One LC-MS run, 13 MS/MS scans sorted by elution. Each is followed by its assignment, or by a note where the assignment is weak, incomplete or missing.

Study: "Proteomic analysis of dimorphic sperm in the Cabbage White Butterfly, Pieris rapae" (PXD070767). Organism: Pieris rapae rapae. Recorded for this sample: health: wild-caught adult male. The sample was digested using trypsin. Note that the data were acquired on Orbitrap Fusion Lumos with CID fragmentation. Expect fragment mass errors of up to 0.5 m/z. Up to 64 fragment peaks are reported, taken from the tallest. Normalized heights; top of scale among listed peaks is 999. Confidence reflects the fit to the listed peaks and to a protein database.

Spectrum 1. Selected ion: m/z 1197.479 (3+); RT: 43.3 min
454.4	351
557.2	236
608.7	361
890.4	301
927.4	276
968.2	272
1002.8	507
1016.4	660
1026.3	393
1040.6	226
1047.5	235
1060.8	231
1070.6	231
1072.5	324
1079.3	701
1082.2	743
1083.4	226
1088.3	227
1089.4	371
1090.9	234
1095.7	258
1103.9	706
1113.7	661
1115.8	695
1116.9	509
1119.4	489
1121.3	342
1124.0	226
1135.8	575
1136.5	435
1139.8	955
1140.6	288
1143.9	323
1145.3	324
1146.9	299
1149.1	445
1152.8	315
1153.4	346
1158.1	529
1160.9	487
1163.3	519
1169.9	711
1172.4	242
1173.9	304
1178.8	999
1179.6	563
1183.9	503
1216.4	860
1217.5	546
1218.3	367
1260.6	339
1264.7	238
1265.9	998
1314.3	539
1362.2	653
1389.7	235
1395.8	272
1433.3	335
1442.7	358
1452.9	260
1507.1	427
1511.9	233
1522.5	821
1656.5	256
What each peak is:
ion	m/z
y20-H2O 2+	1070.6
y20 2+	1079.3
y22 2+	1172.4
b23 2+ or y12	1216.4
b24 2+	1264.7
y24 2+	1265.9
b14	1433.3
y27 2+	1442.7
b28 2+	1452.9
y28 2+	1522.5
Match: TGSEDGC(cam)C(cam)GHGEADREGASYYN(deam)GPGGYVHGTESR
Estimated probability: 0.70
Observed mass: 3589.415 Da

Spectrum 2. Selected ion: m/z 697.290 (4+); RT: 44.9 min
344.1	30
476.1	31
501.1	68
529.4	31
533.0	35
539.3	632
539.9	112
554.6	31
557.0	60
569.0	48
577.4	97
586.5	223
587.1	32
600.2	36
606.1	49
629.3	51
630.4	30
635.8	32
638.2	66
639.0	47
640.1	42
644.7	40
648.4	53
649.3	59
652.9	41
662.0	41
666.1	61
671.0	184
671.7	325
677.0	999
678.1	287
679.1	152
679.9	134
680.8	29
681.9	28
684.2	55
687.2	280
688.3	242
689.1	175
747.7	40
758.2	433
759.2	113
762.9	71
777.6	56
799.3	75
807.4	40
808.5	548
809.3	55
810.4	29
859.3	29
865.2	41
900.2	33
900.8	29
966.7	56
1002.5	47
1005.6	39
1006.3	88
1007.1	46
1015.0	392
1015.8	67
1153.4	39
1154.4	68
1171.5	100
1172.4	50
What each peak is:
ion	m/z
y4	476.1
b5	501.1
y14 3+	539.3
b11 2+	586.5
y18-H2O 3+	671.0
y18 3+	677.0
b6	687.2
b7	758.2
b7 13C	759.2
y14 2+	808.5
y18 2+	1015.0
b11-H2O	1153.4
b11-NH3	1154.4
b11	1171.5
b11 13C	1172.4
Match: KDDAAWAPDSNPQDN(deam)HSEESDDVSR
Estimated probability: 0.70
Alternative assignments: KDDAAWAPDSNPQ(deam)DNHSEESDDVSR, probability 0.15
Positional isomers that this scan does not fully resolve.
Observed mass: 2785.131 Da

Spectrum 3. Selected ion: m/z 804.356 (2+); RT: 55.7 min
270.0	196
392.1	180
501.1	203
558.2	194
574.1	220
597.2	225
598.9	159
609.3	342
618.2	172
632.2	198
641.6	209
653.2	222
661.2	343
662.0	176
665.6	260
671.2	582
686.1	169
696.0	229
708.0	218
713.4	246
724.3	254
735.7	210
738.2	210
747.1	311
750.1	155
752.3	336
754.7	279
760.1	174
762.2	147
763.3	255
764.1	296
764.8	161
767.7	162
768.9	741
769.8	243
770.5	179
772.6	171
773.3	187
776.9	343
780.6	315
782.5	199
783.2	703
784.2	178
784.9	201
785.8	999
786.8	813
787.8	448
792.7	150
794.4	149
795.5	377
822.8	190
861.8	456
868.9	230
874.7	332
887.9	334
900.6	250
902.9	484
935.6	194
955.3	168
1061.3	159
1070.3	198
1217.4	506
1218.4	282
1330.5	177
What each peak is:
ion	m/z
y4-NH3	501.1
y10 2+	609.3
y5	632.2
b5	653.2
prec-H2O 2+	795.5
y8	955.3
y9	1070.3
y10	1217.4
y10 13C	1218.4
y11	1330.5
Match: NYIFDGHENDN(deam)IR
Estimated probability: 0.30
Alternative assignments: NYIFDGHEN(deam)DNIR, probability 0.25
Positional isomers that this scan does not fully resolve.
Observed mass: 1606.697 Da

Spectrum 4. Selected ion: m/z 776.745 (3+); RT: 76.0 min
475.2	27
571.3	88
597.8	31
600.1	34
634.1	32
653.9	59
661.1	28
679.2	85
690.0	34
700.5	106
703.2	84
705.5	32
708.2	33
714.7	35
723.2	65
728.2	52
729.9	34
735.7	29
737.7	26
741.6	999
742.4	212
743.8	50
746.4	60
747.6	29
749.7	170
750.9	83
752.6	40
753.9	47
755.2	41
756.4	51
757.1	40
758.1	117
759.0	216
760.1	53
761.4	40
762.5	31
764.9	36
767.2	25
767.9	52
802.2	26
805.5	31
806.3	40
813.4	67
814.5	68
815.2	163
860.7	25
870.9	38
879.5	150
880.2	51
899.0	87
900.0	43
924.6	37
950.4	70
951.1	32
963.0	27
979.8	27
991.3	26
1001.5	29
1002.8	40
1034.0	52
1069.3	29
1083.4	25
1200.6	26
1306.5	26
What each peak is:
ion	m/z
y5	571.3
b10 2+	597.8
b11 2+	679.2
y6	700.5
b13 2+	758.1
b7	805.5
y7	813.4
b14 2+	815.2
b15 2+	879.5
b18 2+	1034.0
Match: KHTLPDLPYEYSALEPVISR
Estimated probability: 0.90
Calculated monoisotopic mass: 2327.2161 Da | Intensity explained: 20% | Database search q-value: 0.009 | Observed mass: 2327.213 Da

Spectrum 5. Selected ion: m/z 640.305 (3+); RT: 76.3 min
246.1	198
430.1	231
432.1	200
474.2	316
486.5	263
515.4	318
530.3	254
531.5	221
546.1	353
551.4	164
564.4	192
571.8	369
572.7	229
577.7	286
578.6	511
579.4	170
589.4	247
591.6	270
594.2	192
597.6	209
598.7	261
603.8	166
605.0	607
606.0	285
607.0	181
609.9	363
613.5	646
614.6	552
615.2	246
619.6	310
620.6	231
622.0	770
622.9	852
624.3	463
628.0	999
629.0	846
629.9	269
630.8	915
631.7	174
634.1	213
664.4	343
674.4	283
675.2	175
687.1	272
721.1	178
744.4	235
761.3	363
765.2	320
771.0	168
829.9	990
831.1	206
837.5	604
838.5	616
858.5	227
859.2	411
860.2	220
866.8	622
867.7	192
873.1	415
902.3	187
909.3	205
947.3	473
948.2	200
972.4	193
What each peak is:
ion	m/z
y2	246.1
b3 or b8 2+	430.1
y3	432.1
y8 2+	474.2
b9 2+	486.5
b10 2+	515.4
y4	546.1
y5	674.4
b13 2+	687.1
b14 2+	744.4
y6	761.3
b15 2+	837.5
y15 2+	838.5
b8	859.2
b8 13C	860.2
b16 2+	873.1
y8	947.3
y8 13C	948.2
b9	972.4
Match: (cam)-GEWSSGVVLGESQNWAR
Estimated probability: 0.70
Observed mass: 1917.893 Da

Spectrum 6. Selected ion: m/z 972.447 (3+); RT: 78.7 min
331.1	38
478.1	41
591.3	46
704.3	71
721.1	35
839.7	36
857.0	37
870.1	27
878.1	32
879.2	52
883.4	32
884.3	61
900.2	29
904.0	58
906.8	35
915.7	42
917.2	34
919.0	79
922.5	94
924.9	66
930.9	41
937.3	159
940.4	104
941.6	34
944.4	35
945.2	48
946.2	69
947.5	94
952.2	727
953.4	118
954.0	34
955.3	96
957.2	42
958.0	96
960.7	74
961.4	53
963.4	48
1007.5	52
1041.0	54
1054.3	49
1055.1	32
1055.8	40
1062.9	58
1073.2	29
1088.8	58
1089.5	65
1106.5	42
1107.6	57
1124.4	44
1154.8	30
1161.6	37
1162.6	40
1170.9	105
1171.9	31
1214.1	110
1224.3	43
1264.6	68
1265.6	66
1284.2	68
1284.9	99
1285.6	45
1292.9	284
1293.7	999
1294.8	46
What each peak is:
ion	m/z
b2	331.1
y4	478.1
y5	591.3
y6	704.3
y16 2+	922.5
y17 2+	958.0
y8	963.4
y18 2+	1007.5
b18 2+	1041.0
b19 2+	1106.5
y20 2+	1170.9
y21 2+	1214.1
y22 2+	1264.6
y23-NH3 2+	1284.9
y23 2+	1292.9
Match: (cam)-C(cam)LGTSYYVASAHNQEDVQMILSSER
Estimated probability: 0.60
Observed mass: 2914.319 Da

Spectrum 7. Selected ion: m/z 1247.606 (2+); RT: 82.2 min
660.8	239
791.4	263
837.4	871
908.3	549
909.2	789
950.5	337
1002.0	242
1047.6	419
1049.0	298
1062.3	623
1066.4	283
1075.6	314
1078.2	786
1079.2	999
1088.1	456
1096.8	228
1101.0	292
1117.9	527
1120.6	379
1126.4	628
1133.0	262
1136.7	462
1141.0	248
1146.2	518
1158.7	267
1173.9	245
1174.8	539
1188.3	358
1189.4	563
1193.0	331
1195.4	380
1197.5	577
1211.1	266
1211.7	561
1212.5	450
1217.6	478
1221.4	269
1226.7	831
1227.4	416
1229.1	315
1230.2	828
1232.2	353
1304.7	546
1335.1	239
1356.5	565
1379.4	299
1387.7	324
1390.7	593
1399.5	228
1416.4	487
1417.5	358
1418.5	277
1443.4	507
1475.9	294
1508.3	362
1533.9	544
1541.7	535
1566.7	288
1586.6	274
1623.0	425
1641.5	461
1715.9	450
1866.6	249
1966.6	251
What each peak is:
ion	m/z
b7	791.4
y7	837.4
y8	908.3
y10	1078.2
b11	1189.4
b13-NH3	1399.5
b13	1416.4
b13 13C	1417.5
b15	1586.6
y17	1866.6
Match: (cam)-SVGNNVYGNINNIGIAFGNTNER
Estimated probability: 0.40
Observed mass: 2493.197 Da

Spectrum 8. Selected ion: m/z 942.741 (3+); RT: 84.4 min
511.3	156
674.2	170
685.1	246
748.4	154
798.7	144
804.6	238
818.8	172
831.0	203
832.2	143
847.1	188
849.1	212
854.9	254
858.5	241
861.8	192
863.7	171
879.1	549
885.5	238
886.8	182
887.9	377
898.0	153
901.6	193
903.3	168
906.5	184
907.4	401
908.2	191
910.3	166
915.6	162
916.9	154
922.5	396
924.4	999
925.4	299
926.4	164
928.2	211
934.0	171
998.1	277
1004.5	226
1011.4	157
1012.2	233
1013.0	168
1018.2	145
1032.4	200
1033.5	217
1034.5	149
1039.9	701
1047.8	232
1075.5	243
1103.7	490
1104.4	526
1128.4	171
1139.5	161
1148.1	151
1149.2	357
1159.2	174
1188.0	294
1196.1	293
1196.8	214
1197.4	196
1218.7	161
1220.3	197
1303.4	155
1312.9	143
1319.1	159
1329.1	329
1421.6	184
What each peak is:
ion	m/z
y4	511.3
y5	674.2
b8	748.4
y14 2+	898.0
y17 2+	1011.4
b12	1032.4
y18 2+	1039.9
y19 2+	1075.5
y20 2+	1104.4
y21 2+	1139.5
y9	1149.2
y22 2+	1196.8
y24 2+	1329.1
Match: VATYNAGAGGAVPSEFYMSQEYFC(cam)GK plus a sodium ion in place of a proton (+21.982 Da), site not determined
Estimated probability: 0.90
Observed mass: 2825.201 Da

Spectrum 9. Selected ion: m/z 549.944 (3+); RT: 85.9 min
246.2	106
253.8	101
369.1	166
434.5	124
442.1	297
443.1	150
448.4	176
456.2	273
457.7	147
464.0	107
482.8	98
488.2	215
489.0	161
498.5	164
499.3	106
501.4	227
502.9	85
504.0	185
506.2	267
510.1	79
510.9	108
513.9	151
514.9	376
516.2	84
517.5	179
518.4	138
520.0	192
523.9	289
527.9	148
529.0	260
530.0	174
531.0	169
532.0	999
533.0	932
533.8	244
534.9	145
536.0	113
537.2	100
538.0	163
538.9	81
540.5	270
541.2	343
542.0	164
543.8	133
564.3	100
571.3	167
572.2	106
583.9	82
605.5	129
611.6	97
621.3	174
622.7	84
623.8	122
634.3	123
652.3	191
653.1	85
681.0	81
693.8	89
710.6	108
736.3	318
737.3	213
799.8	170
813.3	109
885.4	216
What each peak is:
ion	m/z
y2	246.2
y7 2+	442.1
y4	506.2
y5	621.3
b5-H2O	634.3
b5	652.3
b5 13C	653.1
y6	736.3
Match: (cam)-YKGFVLM(ox)DDFLAR
Estimated probability: 0.70
Observed mass: 1646.810 Da

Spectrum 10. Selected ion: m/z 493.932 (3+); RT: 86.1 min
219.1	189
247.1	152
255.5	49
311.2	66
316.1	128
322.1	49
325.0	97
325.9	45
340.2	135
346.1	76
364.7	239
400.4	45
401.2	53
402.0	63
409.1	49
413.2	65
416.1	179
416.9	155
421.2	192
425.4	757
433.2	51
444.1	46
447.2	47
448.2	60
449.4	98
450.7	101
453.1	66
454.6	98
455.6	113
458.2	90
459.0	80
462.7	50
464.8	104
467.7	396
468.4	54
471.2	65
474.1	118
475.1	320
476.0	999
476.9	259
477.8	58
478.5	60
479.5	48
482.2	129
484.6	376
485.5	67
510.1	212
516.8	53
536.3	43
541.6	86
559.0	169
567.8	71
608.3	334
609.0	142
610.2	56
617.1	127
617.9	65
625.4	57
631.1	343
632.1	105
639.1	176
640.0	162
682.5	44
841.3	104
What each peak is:
ion	m/z
a2	219.1
b2	247.1
b6 2+	316.1
y2	322.1
b3	346.1
b7 2+	364.7
y3	409.1
b8 2+	421.2
y7 2+	425.4
b4-NH3	444.1
y8 2+	482.2
y4	510.1
b10 2+	536.3
y10 2+	567.8
y11-H2O 2+	608.3
y11 2+	617.1
b6	631.1
b6 13C	632.1
y5	639.1
b8	841.3
Match: VFVN(deam)GIPLETSFR
Estimated probability: 0.95
Calculated monoisotopic mass: 1478.7769 Da | Intensity explained: 39% | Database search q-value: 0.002 | Observed mass: 1478.774 Da

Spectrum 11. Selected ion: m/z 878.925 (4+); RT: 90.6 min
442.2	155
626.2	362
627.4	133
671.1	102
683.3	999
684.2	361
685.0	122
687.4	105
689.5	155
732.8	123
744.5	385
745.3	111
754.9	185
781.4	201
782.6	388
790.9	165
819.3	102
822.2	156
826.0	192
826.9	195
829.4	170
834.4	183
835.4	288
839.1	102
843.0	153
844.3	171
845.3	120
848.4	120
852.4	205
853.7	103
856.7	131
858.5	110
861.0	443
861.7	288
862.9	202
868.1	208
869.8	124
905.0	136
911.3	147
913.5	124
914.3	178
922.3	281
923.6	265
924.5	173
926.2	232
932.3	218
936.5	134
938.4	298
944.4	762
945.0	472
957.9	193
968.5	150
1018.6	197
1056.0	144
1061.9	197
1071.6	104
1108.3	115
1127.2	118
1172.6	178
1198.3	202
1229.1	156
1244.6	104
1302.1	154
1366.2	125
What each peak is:
ion	m/z
y4	442.2
y6	626.2
y6 13C	627.4
y7	683.3
y7 13C	684.2
b12 2+	687.4
b13 2+	744.5
y8	782.6
y15 2+	835.4
b17-H2O 2+	913.5
b17 2+	922.3
y17 2+	936.5
y21 2+	1127.2
b23 2+	1302.1
b24 2+	1366.2
Match: C(cam)C(cam)LYAGIHLN(deam)GINPGTTPSQWNFQVGPSPGIR
Estimated probability: 0.65
Observed mass: 3511.671 Da

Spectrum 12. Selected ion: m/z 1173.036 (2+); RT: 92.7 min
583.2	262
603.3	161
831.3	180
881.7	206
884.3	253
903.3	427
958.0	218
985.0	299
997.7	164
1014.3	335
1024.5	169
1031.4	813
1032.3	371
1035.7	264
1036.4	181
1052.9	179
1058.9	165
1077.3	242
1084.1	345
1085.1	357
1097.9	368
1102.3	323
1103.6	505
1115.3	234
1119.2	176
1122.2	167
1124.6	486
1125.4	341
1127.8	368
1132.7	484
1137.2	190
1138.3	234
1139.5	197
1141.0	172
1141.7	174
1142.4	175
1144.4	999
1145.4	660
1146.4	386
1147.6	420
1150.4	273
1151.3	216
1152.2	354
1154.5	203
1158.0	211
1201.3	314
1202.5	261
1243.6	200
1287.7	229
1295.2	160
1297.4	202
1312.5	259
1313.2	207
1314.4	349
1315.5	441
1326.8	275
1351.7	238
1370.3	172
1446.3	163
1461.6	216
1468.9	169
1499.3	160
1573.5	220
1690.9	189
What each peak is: none
Match: unidentified
Observed mass: 2344.057 Da

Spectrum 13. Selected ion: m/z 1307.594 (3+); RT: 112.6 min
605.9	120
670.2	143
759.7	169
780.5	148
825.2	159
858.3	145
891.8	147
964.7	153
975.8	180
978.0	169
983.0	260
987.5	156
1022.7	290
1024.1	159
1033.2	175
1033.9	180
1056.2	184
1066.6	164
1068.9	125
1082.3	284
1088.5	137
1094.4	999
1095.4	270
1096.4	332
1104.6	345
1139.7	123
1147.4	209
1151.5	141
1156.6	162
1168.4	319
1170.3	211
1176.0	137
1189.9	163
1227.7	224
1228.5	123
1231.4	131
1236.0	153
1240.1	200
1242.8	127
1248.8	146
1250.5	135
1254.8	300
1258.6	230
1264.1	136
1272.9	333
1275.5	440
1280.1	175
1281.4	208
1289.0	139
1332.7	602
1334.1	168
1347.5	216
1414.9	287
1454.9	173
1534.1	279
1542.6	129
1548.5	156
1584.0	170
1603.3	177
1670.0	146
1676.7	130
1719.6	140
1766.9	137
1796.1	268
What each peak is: none
Match: not identified
Observed mass: 3919.760 Da